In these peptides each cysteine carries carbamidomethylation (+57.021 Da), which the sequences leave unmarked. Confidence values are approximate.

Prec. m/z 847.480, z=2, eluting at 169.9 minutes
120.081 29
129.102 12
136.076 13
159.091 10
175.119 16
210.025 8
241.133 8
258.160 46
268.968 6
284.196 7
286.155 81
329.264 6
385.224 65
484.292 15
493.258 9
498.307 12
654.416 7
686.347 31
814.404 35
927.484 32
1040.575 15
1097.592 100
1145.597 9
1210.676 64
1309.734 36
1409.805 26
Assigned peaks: 175.119 -> y1 | 686.347 -> y6 | 814.404 -> y7 | 927.484 -> y8 | 1040.575 -> y9 | 1097.592 -> y10 | 1210.676 -> y11 | 1309.734 -> y12 | 286.155 -> b2 | 385.224 -> b3 | 484.292 -> b4 | 258.160 -> a2 | 284.196 -> int(IGL) | 159.091 -> Imm-W
Match: WVVVIGLLQGEIPDR
Match confidence: 90%
Close rivals: -
PTMs: none
Elemental formula: C79H128N20O21
Theoretical neutral mass: 1692.9563 Da
Explained intensity: 79%
Backbone bonds with an ion: 9 of 14
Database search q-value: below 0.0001
Protein match: 26S proteasome non-ATPase regulatory subunit 3 (rpn-3, Q04908)
Location: 299-313
Observed mass: 1692.945 Da

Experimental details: Sample from Caenorhabditis elegans. About 4000 worms per sample lysed with a TissueLyser II, in-solution tryptic digestion, micro-SPE clean-up, LC-MS/MS on a Q Exactive. Recorded for this sample: material: whole worms; extract: tryptic digest of worm lysate. The digest was prepared with trypsin. Instrument = Q Exactive.